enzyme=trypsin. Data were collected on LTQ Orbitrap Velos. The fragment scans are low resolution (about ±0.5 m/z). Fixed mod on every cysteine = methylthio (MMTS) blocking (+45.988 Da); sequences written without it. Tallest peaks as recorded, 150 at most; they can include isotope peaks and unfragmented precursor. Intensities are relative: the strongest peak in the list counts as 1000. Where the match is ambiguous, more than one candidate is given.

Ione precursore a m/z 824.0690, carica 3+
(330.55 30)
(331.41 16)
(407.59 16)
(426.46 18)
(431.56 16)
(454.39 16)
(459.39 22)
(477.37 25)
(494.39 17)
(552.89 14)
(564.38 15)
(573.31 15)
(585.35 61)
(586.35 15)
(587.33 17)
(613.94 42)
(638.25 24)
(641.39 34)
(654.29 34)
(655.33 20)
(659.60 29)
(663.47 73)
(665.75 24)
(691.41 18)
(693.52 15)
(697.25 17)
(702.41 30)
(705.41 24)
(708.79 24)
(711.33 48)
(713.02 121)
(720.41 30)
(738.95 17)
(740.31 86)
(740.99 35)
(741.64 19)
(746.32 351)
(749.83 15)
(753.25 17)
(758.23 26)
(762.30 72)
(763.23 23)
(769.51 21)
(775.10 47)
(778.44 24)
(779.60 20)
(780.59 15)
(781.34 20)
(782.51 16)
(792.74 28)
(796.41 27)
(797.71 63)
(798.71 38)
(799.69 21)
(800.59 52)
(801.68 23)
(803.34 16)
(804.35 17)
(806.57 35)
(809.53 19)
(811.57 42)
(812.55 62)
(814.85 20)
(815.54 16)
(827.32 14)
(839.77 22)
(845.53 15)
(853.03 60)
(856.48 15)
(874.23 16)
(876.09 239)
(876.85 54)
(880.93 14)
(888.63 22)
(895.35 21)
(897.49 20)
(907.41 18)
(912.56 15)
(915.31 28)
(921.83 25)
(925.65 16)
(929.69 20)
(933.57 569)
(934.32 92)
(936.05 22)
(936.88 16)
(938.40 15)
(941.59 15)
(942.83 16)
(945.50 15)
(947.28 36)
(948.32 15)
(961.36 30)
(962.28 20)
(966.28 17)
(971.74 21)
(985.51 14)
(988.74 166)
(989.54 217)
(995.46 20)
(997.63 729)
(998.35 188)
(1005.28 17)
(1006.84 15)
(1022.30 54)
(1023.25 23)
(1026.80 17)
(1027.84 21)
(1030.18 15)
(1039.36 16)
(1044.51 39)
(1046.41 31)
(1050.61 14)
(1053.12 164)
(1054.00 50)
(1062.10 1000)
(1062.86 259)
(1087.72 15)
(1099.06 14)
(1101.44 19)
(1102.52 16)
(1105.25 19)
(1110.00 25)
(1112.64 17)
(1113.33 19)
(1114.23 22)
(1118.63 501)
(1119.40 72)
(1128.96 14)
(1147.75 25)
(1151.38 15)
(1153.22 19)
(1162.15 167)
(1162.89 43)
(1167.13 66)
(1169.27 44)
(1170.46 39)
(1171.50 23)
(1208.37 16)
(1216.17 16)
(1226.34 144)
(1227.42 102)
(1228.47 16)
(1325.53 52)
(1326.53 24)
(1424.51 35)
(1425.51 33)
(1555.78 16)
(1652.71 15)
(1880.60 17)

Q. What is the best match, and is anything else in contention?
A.
1) FSIEQDVGAVVVGFDEHFSYPK - 99%

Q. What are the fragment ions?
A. 585.35 is y9 2+, 641.39 is y5, 663.47 is y11 2+, 713.02 is y12 2+, 720.41 is b6, 740.31 is y20-H2O 3+, 746.32 is y20 3+, 762.30 is y13 2+, 778.44 is y6, 876.09 is y16 2+, 933.57 is y17 2+, 988.74 is y18-H2O 2+ or b18 2+, 997.63 is y18 2+, 1046.41 is b10, 1053.12 is y19-H2O 2+, 1062.10 is y19 2+, 1114.23 is b20 2+, 1118.63 is y20 2+, 1162.15 is y21 2+, 1226.34 is y10, 1227.42 is y10 13C, 1325.53 is y11, 1326.53 is y11 13C

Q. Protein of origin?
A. Phosphoglycolate phosphatase (BEMITA_LOCUS4684, A0A9P0A3B6), residues 143 to 164.